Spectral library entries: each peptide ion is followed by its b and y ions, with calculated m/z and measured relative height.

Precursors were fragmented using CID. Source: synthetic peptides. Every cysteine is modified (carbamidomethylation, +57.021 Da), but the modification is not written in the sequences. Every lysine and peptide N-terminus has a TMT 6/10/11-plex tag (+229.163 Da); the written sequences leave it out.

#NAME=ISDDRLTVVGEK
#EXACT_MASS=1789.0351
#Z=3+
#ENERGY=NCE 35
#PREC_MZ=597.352
peak|m/z (Th)|Relative|annotation
1|343.254|3|b1
2|376.276|7|y1
3|430.286|2|b2
4|465.266|1|b6²⁺
5|505.318|3|y2
6|545.313|67|b3
7|562.340|18|y3
8|565.858|45|y8²⁺
9|614.859|12|b9²⁺
10|623.372|100|y9²⁺
11|643.369|2|b10²⁺
12|660.340|14|b4
13|661.408|16|y4
14|707.891|9|b11²⁺
15|724.401|10|y11²⁺
16|760.477|4|y5
17|861.524|3|y6
18|974.608|4|y7

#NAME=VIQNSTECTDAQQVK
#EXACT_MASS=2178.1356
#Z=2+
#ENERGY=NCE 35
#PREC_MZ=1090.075
peak|m/z (Th)|Relative|annotation
1|329.239|12|b1
2|376.276|38|y1
3|442.323|19|b2
4|475.344|18|y2
5|509.790|2|y7²⁺
6|570.381|16|b3
7|589.805|1|y8²⁺
8|603.403|17|y3
9|654.327|1|y9²⁺
10|684.424|13|b4
11|704.851|1|y10²⁺
12|731.461|15|y4
13|748.367|5|y11²⁺
14|771.456|10|b5
15|802.498|100|y5
16|805.388|4|y12²⁺
17|872.504|30|b6
18|917.525|17|y6
19|1001.547|39|b7
20|1018.573|19|y7
21|1161.577|14|b8
22|1178.604|27|y8
23|1262.625|10|b9
24|1307.646|22|y9
25|1377.652|96|b10
26|1408.694|23|y10
27|1448.689|12|b11
28|1495.726|17|y11
29|1576.747|13|b12
30|1609.769|14|y12
31|1704.806|13|b13
32|1737.828|10|y13
33|1803.874|20|b14
34|1850.911|13|y14

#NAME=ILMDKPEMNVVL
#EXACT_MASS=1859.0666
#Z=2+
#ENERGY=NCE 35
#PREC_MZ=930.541
peak|m/z (Th)|Relative|annotation
1|343.254|5|b1
2|456.338|6|b2
3|587.379|13|b3
4|643.383|8|b7²⁺
5|702.406|38|b4
6|704.365|3|y6
7|708.903|8|b8²⁺
8|765.925|71|b9²⁺
9|801.417|30|y7
10|815.459|100|b10²⁺
11|864.993|94|b11²⁺
12|1059.664|9|b5
13|1158.675|21|y8
14|1273.702|4|y9
15|1285.759|1|b7
16|1404.743|3|y10
17|1416.800|1|b8
18|1517.827|4|y11

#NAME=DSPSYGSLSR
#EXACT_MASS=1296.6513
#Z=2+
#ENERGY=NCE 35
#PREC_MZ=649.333
peak|m/z (Th)|Relative|annotation
1|262.151|4|y2
2|341.680|2|y6²⁺
3|345.197|55|b1
4|375.235|4|y3
5|385.196|2|y7²⁺
6|432.229|25|b2
7|433.722|4|y8²⁺
8|462.267|10|y4
9|477.238|5|y9²⁺
10|519.289|18|y5
11|529.282|7|b3
12|616.314|100|b4
13|682.352|7|y6
14|769.384|9|y7
15|779.377|18|b5
16|836.399|17|b6
17|866.437|48|y8
18|923.431|29|b7
19|953.469|77|y9
20|1036.515|17|b8
21|1123.547|23|b9

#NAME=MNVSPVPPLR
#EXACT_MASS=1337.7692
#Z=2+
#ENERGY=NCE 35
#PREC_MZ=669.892
peak|m/z (Th)|Relative|annotation
1|288.203|1|y2
2|361.211|15|b1
3|385.256|4|y3
4|432.769|12|y8²⁺
5|475.254|27|b2
6|482.309|43|y4
7|489.790|3|y9²⁺
8|574.322|36|b3
9|581.377|3|y5
10|661.354|100|b4
11|678.430|26|y6
12|758.407|4|b5
13|765.462|37|y7
14|857.475|98|b6
15|864.530|21|y8
16|978.573|37|y9
17|1051.581|1|b8
18|1164.665|20|b9

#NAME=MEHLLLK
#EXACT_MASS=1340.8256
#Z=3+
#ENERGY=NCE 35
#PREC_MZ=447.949
peak|m/z (Th)|Relative|annotation
1|301.726|2|y3²⁺
2|314.160|34|b3²⁺
3|358.268|4|y4²⁺
4|370.702|100|b4²⁺
5|376.276|30|y1
6|426.797|3|y5²⁺
7|427.244|63|b5²⁺
8|483.786|18|b6²⁺
9|489.360|63|y2
10|490.253|18|b2
11|491.318|3|y6²⁺
12|602.444|43|y3
13|627.312|30|b3
14|715.528|3|y4
15|740.396|4|b4

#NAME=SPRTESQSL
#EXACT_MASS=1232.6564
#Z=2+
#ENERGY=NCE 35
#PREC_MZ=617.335
peak|m/z (Th)|Relative|annotation
1|219.134|11|y2
2|317.202|44|b1
3|336.206|11|b4²⁺
4|400.727|100|b5²⁺
5|444.243|17|b6²⁺
6|508.272|61|b7²⁺
7|551.788|94|b8²⁺
8|570.356|17|b3
9|800.446|6|b5
10|887.478|6|b6
11|917.469|83|y8
12|1015.537|17|b7